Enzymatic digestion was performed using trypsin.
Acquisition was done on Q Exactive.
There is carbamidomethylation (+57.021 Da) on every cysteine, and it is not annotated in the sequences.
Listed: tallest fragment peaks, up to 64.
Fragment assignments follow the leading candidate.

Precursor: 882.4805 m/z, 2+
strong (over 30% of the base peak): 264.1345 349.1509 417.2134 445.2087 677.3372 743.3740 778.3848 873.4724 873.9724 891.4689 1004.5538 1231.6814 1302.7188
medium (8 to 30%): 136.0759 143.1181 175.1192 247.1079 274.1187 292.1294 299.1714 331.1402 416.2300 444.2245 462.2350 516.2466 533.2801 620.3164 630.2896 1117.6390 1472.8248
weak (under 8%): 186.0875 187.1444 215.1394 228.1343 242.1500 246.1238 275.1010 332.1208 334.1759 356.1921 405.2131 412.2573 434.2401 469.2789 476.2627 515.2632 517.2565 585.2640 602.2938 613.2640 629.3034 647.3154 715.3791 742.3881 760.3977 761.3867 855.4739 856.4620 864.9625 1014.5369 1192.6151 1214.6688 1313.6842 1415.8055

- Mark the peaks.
  175.12 is y(1) | 476.26 is y(4) | 620.32 is y(6) | 677.34 is y(7) | 778.38 is y(8) | 891.47 is y(9) | 1004.55 is y(10) | 1117.64 is y(11) | 1302.72 is y(13) | 1415.81 is y(14) | 1472.82 is y(15) | 292.13 is b(2) | 349.15 is b(3) | 462.24 is b(4) | 647.32 is b(6) | 760.40 is b(7) | 274.12 is b(2)-H2O | 275.10 is b(2)-NH3 | 331.14 is b(3)-H2O | 332.12 is b(3)-NH3 | 444.22 is b(4)-H2O | 445.21 is b(4)-NH3 | 515.26 is b(5)-H2O | 516.25 is b(5)-NH3 | 629.30 is b(6)-H2O | 630.29 is b(6)-NH3 | 742.39 is b(7)-H2O | 743.37 is b(7)-NH3 | 855.47 is b(8)-H2O | 856.46 is b(8)-NH3 | 264.13 is a(2) | 434.24 is a(4) | 186.09 is internal AN | 187.14 is internal LT-CO | 215.14 is internal LT | 228.13 is internal NI | 242.15 is internal GIA | 299.17 is internal IAN | 334.18 is internal YGI | 356.19 is internal GIAN | 405.21 is internal YGIA | 412.26 is internal IANI | 136.08 is imm Y | 517.26 is b(5)-NH3+i

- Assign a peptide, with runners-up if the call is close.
  QYGIANIILTGSGGPFR (prob. 0.95)

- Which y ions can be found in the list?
  y1, y4, y6, y7, y8, y9, y10, y11, y13, y14 and y15.

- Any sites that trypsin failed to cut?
  Zero.

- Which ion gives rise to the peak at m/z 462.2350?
  The peak at m/z 462.2350 is assigned to b(4), which represents the first 4 residues (QYGI), charge 1+.

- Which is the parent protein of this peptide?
  1-deoxy-D-xylulose 5-phosphate reductoisomerase (dxr, Q7N8P3), residues 175 to 191.